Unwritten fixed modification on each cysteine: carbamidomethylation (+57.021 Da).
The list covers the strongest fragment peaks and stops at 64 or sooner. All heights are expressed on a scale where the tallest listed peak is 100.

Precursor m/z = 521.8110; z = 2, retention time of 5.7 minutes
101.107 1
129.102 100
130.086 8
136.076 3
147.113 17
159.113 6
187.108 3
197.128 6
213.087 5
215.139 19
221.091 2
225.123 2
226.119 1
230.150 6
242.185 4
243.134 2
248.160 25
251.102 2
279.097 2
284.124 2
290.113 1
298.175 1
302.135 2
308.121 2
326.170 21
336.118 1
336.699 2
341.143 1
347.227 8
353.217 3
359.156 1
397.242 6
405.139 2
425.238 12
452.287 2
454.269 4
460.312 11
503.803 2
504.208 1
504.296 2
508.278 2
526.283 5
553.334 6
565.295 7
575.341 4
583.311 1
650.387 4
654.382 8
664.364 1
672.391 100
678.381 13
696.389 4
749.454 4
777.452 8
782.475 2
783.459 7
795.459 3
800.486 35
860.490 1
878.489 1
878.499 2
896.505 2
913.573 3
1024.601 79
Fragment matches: 147.113 [y1 +K] | 248.160 [y2 +T] | 347.227 [y3 +V] | 460.312 [y4 +I] | 575.341 [y5 +D] | 672.391 [y6 +P] | 336.699 [y6++] | 800.486 [y7 +K] | 913.573 [y8 +L] | 243.134 [b2 +EL] | 583.311 [b5 +KPD] | 696.389 [b6 +I] | 795.459 [b7 +V] | 896.505 [b8 +T] | 129.102 [y1-H2O] | 130.086 [y1-NH3] | 230.150 [y2-H2O] | 654.382 [y6-H2O] | 782.475 [y7-H2O] | 783.459 [y7-NH3] | 225.123 [b2-H2O] | 353.217 [b3-H2O] | 565.295 [b5-H2O] | 678.381 [b6-H2O] | 777.452 [b7-H2O] | 878.499 [b8-H2O] | 215.139 [a2] | 213.087 [int PD] | 242.185 [int LK] | 326.170 [int PDI] | 425.238 [int PDIV] | 454.269 [int LKPD] | 526.283 [int PDIVT] | 101.107 [immonium K]
Peptide: ELKPDIVTK
Confidence: 0.99
Other contenders: none
Modified residues: none
Monoisotopic mass: 1041.6070 Da
Precursor error: +0.4 ppm
Backbone bonds with an ion: 8 of 8
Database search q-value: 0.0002
Neutral mass: 1041.607 Da
Order not shown by the fragments: none

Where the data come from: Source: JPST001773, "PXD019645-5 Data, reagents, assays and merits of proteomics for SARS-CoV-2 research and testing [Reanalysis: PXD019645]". Proteins were proteolysed with trypsin. The instrument used was Orbitrap Fusion Lumos.